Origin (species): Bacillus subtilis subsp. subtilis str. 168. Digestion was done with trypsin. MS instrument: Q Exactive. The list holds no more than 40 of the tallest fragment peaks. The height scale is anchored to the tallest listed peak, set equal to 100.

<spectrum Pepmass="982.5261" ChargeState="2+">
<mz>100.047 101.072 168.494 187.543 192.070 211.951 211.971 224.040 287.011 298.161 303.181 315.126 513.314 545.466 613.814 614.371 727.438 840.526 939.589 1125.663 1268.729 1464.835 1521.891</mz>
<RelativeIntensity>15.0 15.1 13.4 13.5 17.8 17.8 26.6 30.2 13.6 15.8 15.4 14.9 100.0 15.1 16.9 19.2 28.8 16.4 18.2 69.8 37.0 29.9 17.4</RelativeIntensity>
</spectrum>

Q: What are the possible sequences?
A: QADQGPVE[+14.0157]GEVILTPIQR
Probability: 90%

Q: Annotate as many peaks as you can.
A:
303.181  y2 +QR
513.314  y4 +PI
614.371  y5 +T
727.438  y6 +L
840.526  y7 +I
939.589  y8 +V
1125.663  y10 +GE
1268.729  y11 +E[+14.0157]
1464.835  y13 +PV
1521.891  y14 +G
315.126  b3 +QAD
101.072  a1

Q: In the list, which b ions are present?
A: b3.

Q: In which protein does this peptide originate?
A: Surfactin synthase subunit 1 (srfAA, P27206), residues 3115 to 3132 (other genes whose proteins hold it: 1).

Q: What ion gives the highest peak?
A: m/z: 513.314 | Ion: y4 | Description: the last 4 residues (PIQR), charge 1+

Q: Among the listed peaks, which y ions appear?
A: y2, y4, y5, y6, y7, y8, y10, y11, y13 and y14.